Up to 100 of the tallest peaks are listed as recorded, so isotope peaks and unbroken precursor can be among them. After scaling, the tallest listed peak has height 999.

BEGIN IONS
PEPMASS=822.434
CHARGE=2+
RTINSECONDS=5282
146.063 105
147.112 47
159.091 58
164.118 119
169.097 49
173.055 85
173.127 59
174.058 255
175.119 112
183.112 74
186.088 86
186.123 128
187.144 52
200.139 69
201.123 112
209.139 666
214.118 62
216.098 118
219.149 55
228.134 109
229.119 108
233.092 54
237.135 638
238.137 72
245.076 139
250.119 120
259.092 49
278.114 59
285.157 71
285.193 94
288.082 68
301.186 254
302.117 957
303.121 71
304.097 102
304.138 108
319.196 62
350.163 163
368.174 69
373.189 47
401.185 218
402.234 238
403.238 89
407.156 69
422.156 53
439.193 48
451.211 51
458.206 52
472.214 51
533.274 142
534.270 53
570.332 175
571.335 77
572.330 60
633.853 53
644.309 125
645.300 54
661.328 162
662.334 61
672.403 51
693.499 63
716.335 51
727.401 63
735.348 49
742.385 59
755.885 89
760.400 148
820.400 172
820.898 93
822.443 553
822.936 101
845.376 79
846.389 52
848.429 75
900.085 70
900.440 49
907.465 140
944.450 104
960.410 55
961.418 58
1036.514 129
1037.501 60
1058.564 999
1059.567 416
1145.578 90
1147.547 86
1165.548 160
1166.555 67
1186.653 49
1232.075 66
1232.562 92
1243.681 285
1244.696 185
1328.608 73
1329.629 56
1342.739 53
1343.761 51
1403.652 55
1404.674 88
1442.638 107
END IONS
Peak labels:
ion	m/z
y1 +R	175.119
y5	735.348
y6 +L	848.429
y8 +PI	1058.564
y9 +K	1186.653
y10 +G	1243.681
y11 +V	1342.739
b1 +[Acetyl]-M	174.058
b2 +Q	302.117
b3 +V	401.185
b4 +G	458.206
y12-NH3^2+	727.401
a1	146.063
a3	373.189
internal-QVG	285.157
internal-VGK	285.193
b2 isotope	303.121
y8 isotope	1059.567
Assignment: [Acetyl]-MQVGKPILYSYFR
Probability: 99%
Could also be: none
Modified residues: acetylation on the N-terminus
Molecular formula: C78H118N18O19S
Monoisotopic mass: 1642.8541 Da
Intensity explained: 31%
Bonds covered: 8 of 12
Protein: maleylacetoacetate isomerase (GSTZ1, A0A3Q1MF01)
Organism: Bos taurus
Measured neutral mass: 1642.853 Da

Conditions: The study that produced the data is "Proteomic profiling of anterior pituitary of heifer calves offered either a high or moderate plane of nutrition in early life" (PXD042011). The origin of the sample is Bos taurus. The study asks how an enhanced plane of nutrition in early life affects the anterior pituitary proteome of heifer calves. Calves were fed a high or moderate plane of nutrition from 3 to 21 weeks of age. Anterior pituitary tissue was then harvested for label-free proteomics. Experimental condition: material: anterior pituitary; time: 21 weeks of age. Proteins were subjected to digestion with trypsin. Acquisition: HCD on Q Exactive HF.